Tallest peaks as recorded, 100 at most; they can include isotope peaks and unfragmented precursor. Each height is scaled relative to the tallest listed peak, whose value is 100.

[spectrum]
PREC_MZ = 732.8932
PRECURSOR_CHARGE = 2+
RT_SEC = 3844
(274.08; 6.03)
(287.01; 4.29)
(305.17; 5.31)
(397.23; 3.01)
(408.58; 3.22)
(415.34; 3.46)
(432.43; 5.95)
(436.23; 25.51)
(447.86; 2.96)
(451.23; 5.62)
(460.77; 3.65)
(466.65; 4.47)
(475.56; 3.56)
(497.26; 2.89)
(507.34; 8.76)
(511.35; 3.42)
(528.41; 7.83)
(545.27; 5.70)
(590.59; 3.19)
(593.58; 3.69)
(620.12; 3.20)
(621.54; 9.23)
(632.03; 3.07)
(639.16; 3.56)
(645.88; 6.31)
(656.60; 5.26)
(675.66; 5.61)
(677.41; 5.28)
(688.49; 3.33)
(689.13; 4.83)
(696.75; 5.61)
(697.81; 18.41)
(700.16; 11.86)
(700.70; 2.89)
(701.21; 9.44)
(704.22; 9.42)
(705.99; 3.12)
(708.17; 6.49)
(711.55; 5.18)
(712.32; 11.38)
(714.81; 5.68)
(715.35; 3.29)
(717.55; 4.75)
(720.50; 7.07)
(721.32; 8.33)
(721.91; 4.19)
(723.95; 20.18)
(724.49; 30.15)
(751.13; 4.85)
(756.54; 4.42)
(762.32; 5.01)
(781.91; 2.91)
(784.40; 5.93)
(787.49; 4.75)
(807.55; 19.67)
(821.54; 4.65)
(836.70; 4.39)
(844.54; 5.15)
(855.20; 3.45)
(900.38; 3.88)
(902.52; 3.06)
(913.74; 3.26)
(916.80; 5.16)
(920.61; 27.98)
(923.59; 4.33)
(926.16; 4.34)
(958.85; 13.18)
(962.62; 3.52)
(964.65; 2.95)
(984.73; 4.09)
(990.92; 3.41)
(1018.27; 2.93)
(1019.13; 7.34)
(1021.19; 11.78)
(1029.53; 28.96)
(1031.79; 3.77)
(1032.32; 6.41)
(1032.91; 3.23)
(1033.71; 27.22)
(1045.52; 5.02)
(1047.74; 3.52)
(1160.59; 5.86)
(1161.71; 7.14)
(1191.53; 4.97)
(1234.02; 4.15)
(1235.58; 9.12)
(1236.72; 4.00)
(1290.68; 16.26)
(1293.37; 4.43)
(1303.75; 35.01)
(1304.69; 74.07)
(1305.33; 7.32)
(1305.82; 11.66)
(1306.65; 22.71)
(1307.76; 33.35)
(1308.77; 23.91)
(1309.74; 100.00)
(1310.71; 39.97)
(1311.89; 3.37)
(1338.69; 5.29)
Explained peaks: y3 +QER 432.43, y7 844.54, y8 +N 958.85, y9 +A 1029.53, b1 +(tmtpro)-M 436.23, b2 +A 507.34, b3 +N 621.54, b5 +DA 807.55, b6 +I 920.61, b7 +L 1033.71, b8 +Q 1161.71, b9 +E 1290.68, y3-NH3 415.34, y4-NH3 528.41, y6-H2O 711.55, b6-H2O 902.52, a3 593.58, prec-H2O^2 723.95
Match: (tmtpro)-MANDAILQER
P(correct): 0.99
PTMs: a TMTpro tag on the N-terminus
Precursor error: -0.6 ppm
Bonds covered: 8 of 9
Protein match: Nuclear receptor coactivator 5 (Ncoa5, Q91W39)

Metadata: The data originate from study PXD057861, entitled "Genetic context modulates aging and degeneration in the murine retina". Material from Mus musculus was analysed. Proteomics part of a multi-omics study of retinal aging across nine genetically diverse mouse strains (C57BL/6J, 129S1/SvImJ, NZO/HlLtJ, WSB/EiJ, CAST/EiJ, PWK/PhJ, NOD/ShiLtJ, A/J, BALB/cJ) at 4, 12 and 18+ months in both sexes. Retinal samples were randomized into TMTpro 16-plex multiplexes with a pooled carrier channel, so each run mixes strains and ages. Digest: trypsin. Fragmentation: CID; instrument: Orbitrap Eclipse. Expect fragment mass errors of up to 0.5 m/z.